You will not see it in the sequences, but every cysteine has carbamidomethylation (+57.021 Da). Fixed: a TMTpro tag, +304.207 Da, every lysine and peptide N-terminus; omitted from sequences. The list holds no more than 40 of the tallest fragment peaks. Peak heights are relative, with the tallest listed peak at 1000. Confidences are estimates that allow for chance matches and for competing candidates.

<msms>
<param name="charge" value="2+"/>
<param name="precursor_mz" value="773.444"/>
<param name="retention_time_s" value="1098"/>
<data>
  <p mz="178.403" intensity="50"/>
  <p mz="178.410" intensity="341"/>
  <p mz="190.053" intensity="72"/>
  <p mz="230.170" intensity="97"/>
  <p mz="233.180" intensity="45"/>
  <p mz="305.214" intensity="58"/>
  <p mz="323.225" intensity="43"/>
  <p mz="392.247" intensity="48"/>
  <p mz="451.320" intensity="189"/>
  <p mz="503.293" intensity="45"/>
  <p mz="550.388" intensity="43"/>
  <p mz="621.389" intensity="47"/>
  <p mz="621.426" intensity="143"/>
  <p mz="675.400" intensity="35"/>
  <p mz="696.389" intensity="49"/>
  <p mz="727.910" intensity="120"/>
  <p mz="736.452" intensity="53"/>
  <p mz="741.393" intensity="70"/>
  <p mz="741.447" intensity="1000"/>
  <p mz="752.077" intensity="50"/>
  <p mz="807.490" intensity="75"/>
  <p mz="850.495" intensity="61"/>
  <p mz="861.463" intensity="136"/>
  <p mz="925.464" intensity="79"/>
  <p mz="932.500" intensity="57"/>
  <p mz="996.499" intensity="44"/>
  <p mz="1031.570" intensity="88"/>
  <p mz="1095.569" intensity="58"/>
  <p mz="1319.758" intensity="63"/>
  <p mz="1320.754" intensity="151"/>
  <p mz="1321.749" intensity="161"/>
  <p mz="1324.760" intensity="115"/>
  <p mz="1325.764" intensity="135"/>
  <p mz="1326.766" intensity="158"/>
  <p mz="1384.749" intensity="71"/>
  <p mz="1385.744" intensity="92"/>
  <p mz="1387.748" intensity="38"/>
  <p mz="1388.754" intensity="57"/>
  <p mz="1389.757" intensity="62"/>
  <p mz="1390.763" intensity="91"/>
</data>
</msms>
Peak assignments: y1 at 451.320, y2 at 550.388, y3 at 621.426, y4 at 736.452, y5 at 807.490, b1 at 392.247, b6 at 925.464, b7 at 996.499, b8 at 1095.569, b4-CH4SO at 675.400, b6-CH4SO at 861.463, b7-CH4SO at 932.500, b8-CH4SO at 1031.570, precursor-CH4SO^2 at 741.447, cleaved tag at 305.214
Call: SSM[Oxidation]IADAVK
Assignment confidence: 0.99
Calculated mass: 1544.8729 Da | Intensity explained: 48% | Bonds covered: 6 of 8 | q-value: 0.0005 | Protein match: Isocitrate dehydrogenase [NAD] subunit beta, mitochondrial (IDH3B, O43837) | Neutral mass: 1544.873 Da

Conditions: Sample: Homo sapiens. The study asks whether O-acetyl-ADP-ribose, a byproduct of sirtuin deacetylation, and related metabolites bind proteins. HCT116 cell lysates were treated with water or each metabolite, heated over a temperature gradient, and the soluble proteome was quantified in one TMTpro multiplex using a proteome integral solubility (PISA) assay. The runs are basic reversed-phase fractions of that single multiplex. The sample: strain: HCT116; material: cell lysate; extract: soluble fraction after 48-58 °C heat gradient; multiplexed treatments: water control, O-acetyl-ADP-ribose, ADP-ribose, nicotinamide, NAD, AMP (1 mM each). Proteins were cut into peptides with trypsin. Setup: Orbitrap Fusion Lumos, HCD.